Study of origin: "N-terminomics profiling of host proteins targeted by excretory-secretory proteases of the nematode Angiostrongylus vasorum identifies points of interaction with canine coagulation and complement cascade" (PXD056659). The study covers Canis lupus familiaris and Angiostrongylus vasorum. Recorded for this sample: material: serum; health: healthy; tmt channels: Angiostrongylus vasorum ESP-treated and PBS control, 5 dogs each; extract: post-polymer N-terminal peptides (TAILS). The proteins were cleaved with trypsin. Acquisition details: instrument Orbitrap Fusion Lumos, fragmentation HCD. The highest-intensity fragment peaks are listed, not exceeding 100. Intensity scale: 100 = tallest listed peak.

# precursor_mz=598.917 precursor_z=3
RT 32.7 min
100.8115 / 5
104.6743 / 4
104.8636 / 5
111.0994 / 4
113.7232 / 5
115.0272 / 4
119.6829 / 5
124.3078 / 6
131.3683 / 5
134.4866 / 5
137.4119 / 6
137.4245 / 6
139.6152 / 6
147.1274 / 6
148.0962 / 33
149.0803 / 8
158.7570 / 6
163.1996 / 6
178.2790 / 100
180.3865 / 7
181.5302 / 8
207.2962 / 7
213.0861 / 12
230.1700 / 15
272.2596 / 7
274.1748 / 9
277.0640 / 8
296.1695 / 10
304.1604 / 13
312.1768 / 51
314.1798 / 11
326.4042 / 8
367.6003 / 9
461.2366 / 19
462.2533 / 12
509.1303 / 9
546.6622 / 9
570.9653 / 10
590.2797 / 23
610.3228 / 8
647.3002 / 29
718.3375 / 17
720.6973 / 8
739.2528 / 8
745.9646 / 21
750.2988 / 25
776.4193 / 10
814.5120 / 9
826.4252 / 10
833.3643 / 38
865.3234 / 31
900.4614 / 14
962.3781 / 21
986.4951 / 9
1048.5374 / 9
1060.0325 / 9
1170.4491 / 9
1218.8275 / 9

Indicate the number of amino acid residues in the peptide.
A total of 13 residues.

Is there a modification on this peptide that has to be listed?
Yes, this peptide carries a TMT 6/10/11-plex tag on the N-terminus, carbamidomethylation on C1 and carbamidomethylation on C9.

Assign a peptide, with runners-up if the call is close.
(tmt)-C(cam)AEGADPDC(cam)YDHR
How sure: 0.99
Next best: none in contention

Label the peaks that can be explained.
312.1768 y2 | 833.3643 b6 | 865.3234 y6 | 647.3002 b4 | 750.2988 y5 | 590.2797 b3 | 962.3781 y7 | 461.2366 b2 | 718.3375 b5 | 230.1700 cleaved tag

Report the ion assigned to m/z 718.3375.
The m/z 718.3375 peak is b5, meaning the first 5 residues (CAEGA), charge 1+.